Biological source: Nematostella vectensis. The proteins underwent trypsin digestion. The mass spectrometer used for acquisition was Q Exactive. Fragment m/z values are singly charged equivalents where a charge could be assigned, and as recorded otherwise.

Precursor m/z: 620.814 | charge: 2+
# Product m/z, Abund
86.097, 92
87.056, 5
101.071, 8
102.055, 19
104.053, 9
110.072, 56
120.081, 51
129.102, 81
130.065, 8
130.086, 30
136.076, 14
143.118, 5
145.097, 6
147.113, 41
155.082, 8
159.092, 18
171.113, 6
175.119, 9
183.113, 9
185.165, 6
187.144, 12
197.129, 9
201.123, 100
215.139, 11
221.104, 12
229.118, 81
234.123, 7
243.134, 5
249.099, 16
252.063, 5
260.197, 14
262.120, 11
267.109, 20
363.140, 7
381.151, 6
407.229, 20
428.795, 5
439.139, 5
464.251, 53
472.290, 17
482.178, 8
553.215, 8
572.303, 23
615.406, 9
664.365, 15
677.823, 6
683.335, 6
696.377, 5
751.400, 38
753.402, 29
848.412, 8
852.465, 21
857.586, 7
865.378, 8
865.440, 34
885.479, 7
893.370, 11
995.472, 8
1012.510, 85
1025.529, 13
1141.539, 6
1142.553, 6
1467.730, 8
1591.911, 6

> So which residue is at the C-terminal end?
It is lysine (K).

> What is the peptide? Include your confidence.
VEFNSSIGPYK
How sure: 99%

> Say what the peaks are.
86.097: Imm-L/I, 87.056: Imm-N, 102.055: Imm-E, 120.081: Imm-F, 129.102: y1-H2O, 130.086: y1-NH3, 136.076: Imm-Y, 143.118: int. IG-CO, 147.113: y1, 155.082: int. GP, 171.113: int. IG, 201.123: a2, 229.118: b2, 234.123: int. FN-CO, 262.120: int. FN, 407.229: y3, 464.251: y4, 664.365: y6, 751.400: y7, 848.412: y8-NH3, 865.440: y8, 1012.510: y9